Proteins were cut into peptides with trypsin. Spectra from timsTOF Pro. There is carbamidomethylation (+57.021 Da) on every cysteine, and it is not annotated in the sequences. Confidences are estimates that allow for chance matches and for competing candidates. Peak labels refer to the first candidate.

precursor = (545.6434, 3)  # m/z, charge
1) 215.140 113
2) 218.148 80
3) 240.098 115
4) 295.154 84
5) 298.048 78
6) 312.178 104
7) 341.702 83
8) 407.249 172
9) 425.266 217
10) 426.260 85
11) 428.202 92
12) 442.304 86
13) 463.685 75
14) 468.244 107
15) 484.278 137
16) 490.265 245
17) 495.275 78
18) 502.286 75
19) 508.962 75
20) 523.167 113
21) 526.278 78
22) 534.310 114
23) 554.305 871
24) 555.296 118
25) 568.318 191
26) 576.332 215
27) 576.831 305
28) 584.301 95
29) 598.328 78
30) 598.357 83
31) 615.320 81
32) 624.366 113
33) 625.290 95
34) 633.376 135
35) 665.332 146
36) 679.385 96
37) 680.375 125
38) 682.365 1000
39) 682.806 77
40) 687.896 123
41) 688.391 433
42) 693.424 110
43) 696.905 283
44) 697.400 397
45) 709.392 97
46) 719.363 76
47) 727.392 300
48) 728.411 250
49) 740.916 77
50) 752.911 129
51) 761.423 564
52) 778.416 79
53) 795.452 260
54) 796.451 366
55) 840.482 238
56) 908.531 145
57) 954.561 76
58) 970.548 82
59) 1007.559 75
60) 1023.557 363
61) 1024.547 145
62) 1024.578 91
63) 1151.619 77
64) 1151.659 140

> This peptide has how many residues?
Length: 13 residues.

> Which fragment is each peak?
682.365 -> y5+, 554.305 -> y4+, 761.423 -> y12++, 688.391 -> y11-NH3++, 697.400 -> y11++ M+1, 1023.557 -> y8+, 576.831 -> y9++ M+1, 727.392 -> b6+, 696.905 -> y11++, 795.452 -> y6+, 840.482 -> b7+, 425.266 -> y3+, 576.332 -> y9++, 407.249 -> y3-H2O+, 665.332 -> y5-NH3+, 908.531 -> y7+, 1151.659 -> y9+, 484.278 -> b4+, 752.911 -> y12-NH3++, 687.896 -> y11-H2O++, 215.140 -> a2+, 624.366 -> y10-NH3++, 312.178 -> y2+, 709.392 -> b6-H2O+, 295.154 -> y2-NH3+, 778.416 -> y6-NH3+

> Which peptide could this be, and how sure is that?
1) IEQIKDILQEIHR 99%